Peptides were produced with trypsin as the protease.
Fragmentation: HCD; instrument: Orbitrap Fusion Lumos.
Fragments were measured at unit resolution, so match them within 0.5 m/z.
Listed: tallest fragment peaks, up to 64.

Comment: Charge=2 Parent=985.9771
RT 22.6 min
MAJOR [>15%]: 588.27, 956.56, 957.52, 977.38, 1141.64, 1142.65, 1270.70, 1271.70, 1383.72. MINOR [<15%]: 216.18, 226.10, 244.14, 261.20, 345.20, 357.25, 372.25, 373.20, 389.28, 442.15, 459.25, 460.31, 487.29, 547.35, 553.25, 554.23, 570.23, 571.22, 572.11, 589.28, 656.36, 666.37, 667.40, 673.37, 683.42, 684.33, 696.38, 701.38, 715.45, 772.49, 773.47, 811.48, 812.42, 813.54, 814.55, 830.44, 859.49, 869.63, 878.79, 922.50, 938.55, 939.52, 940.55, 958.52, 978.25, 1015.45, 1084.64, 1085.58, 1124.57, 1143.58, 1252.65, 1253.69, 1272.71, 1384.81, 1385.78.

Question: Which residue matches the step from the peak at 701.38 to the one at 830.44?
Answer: Difference 129.06, in line with glutamate (E) (residue mass 129.04).

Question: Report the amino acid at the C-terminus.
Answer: Lysine, i.e. K.

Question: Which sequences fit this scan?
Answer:
1. TNENEIEGKPSGPASAQNK (confidence 0.99)

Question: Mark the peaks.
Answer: 216.18: b2+, 244.14: y2-NH3+, 261.20: y2+, 345.20: b3+, 372.25: y3-NH3+, 389.28: y3+, 442.15: b4-NH3+, 459.25: b4+, 460.31: y4+, 547.35: y5+, 570.23: b5-H2O+, 571.22: b5-NH3+, 572.11: b5-NH3+ iso1, 588.27: b5+, 589.28: b5+ iso1, 673.37: a6+, 684.33: b6-NH3+, 701.38: b6+, 715.45: y7+, 772.49: y8+, 773.47: y8+ iso1, 812.42: b7-H2O+, 830.44: b7+, 878.79: y17++, 938.55: y10-H2O+, 939.52: y10-NH3+, 940.55: y10-NH3+ iso1, 956.56: y10+, 957.52: y10+ iso1, 1015.45: b9+, 1084.64: y11+, 1085.58: y11+ iso1, 1124.57: y12-NH3+, 1141.64: y12+, 1142.65: y12+ iso1, 1252.65: y13-H2O+, 1253.69: y13-NH3+, 1270.70: y13+, 1271.70: y13+ iso1, 1383.72: y14+, 1384.81: y14+ iso1

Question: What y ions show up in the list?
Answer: y2, y3, y4, y5, y7, y8, y10, y11, y12, y13, y14 and y17.

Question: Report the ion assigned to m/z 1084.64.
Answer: It is y11+ at m/z 1084.64: the last 11 residues (KPSGPASAQNK), charge 1+.

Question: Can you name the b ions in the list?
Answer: b2, b3, b4, b5, b6, b7 and b9.

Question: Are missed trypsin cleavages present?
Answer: No, none.